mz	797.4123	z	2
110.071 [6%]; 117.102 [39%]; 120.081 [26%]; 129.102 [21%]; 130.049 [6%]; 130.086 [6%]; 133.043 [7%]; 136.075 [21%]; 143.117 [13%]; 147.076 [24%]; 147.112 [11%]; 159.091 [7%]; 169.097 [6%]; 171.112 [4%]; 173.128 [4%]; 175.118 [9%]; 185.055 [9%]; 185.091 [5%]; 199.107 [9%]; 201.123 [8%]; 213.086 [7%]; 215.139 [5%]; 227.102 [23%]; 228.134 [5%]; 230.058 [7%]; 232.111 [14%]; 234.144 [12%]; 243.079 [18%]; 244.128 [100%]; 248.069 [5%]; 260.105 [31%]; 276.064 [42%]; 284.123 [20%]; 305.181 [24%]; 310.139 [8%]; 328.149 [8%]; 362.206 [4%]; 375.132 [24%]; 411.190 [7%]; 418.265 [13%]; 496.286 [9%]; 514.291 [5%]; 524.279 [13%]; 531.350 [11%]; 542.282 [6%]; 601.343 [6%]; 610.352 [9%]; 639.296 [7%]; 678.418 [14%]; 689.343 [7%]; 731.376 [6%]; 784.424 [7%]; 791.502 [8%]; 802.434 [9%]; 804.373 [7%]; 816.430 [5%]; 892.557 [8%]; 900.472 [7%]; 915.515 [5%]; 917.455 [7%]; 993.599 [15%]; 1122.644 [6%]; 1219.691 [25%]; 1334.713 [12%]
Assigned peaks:
* 147.112 = y1
* 234.144 = y2
* 305.181 = y3
* 418.265 = y4
* 531.350 = y5
* 678.418 = y6
* 791.502 = y7
* 892.557 = y8
* 993.599 = y9
* 1122.644 = y10
* 1219.691 = y11
* 610.352 = y11^2
* 1334.713 = y12
* 260.105 = b2
* 375.132 = b3
* 129.102 = y1-H2O
* 130.086 = y1-NH3
* 601.343 = y11-H2O^2
* 232.111 = a2
* 310.139 = int(PET-H2O)
* 328.149 = int(PET)
* 362.206 = int(TLF)
* 542.282 = int(PETTL)
* 120.081 = imm F
* 133.043 = imm C(cam)
Ranked matches:
  VC(+57.02)DPETTLFLIASK [99%]
Modifications: carbamidomethylation on C2
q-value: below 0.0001
Observed mass: 1592.810 Da
Residues the ladder does not order: V1-C2

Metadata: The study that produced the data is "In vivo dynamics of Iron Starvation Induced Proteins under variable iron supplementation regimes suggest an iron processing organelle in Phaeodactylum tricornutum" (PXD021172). The specimen is from Phaeodactylum tricornutum. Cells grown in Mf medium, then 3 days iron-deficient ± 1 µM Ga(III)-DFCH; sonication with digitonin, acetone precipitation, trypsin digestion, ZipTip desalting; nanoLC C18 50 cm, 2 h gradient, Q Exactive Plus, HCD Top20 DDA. Conditions of this sample: material: cells. For digestion, trypsin was used. Analysis was carried out on Q Exactive Plus.